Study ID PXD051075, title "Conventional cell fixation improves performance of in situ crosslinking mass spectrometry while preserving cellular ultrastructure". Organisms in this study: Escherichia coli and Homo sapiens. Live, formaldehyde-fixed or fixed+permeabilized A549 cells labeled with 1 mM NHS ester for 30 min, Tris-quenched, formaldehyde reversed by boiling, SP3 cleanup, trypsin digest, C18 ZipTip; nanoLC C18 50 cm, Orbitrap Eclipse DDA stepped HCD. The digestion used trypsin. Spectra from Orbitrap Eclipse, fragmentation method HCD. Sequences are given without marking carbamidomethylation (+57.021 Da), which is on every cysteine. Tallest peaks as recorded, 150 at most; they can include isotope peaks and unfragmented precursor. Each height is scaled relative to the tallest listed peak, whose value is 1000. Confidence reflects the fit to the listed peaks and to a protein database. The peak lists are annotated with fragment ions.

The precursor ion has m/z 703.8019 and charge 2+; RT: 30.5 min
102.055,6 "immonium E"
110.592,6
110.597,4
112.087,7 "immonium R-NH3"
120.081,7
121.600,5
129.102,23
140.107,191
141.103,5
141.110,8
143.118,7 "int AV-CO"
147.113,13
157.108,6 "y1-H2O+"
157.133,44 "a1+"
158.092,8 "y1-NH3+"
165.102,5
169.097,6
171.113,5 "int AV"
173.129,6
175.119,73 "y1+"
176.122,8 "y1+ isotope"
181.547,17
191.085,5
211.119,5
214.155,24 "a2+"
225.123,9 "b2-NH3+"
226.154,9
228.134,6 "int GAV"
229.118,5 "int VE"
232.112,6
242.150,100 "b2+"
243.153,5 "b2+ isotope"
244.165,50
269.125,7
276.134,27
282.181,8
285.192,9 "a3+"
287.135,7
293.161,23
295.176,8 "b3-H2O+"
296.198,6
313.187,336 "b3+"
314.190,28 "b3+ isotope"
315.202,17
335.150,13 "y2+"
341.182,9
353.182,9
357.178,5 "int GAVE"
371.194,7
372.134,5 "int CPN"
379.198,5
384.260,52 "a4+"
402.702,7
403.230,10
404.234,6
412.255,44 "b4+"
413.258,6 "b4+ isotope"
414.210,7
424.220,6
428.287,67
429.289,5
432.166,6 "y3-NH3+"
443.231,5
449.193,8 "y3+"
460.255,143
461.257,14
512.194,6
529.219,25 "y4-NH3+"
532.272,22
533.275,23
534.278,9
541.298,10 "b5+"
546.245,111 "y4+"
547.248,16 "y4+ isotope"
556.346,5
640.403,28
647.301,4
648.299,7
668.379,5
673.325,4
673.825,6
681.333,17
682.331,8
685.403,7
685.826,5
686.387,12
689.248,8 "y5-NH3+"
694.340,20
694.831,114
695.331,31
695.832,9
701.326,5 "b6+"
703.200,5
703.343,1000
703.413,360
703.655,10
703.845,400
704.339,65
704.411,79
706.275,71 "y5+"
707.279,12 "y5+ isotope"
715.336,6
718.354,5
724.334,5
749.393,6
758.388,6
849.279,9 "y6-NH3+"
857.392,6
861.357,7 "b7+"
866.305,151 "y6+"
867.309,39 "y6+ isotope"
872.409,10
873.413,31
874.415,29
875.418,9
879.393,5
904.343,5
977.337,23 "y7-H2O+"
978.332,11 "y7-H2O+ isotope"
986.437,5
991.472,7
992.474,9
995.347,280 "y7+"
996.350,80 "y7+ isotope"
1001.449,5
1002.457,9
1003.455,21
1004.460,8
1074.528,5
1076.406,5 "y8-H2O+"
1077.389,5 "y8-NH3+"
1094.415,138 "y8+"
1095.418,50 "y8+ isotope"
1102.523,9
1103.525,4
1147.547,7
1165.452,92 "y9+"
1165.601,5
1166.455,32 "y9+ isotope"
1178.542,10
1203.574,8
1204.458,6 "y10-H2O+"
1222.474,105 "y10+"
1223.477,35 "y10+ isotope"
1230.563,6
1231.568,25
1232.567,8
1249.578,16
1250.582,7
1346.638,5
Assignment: K(+56.03)GAVECCPNCR
Confidence: 90%
Modified residues: propionylation on K1; Calculated monoisotopic mass: 1405.5901 Da; Share of listed intensity explained: 39%; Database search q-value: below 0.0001; From protein: DnaJ homolog subfamily A member 1 (DNAJA1, P31689); Location: 144-154; Organism: Homo sapiens